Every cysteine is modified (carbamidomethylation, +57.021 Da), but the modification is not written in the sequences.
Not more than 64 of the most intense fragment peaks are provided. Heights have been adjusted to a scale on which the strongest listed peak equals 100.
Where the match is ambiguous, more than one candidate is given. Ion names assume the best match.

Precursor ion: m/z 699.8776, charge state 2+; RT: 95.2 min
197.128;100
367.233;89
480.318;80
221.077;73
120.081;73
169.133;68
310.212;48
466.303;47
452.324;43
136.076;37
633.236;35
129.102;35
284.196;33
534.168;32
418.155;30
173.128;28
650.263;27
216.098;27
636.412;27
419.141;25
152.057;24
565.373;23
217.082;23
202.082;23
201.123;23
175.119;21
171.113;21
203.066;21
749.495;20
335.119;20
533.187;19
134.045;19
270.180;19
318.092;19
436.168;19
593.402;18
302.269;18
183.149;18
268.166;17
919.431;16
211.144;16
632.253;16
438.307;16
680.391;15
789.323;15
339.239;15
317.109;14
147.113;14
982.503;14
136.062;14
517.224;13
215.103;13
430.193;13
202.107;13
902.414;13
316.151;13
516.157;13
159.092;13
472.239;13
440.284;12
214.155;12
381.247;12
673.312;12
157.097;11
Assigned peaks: [(134.045, "y_1"), (221.077, "y_2"), (335.119, "y_3"), (436.168, "y_4"), (650.263, "y_6"), (919.431, "y_9"), (171.113, "b_2"), (284.196, "b_3"), (381.247, "b_4"), (480.318, "b_5"), (593.402, "b_6"), (749.495, "b_8"), (203.066, "y_2-H2O"), (317.109, "y_3-H2O"), (318.092, "y_3-NH3"), (418.155, "y_4-H2O"), (419.141, "y_4-NH3"), (533.187, "y_5-H2O"), (534.168, "y_5-NH3"), (632.253, "y_6-H2O"), (633.236, "y_6-NH3"), (789.323, "y_8-NH3"), (902.414, "y_9-NH3"), (452.324, "a_5"), (268.166, "internal-GIP"), (270.180, "internal-VIG"), (310.212, "internal-IPV"), (316.151, "internal-VDT"), (367.233, "internal-GIPV"), (430.193, "internal-VDTN"), (466.303, "internal-PVIGV"), (565.373, "internal-PVIGVV")]
Proposed peptide: LGIPVIGVVDTNSD
Match confidence: 0.99
Formula: C61H103N15O22 | Mass error: +0.3 ppm | Intensity explained: 54% | Backbone bonds with an ion: 10 of 13 | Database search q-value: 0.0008 | Measured neutral mass: 1397.741 Da

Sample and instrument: Cleaved with trypsin. How were the spectra acquired? On Q Exactive HF-X, using HCD.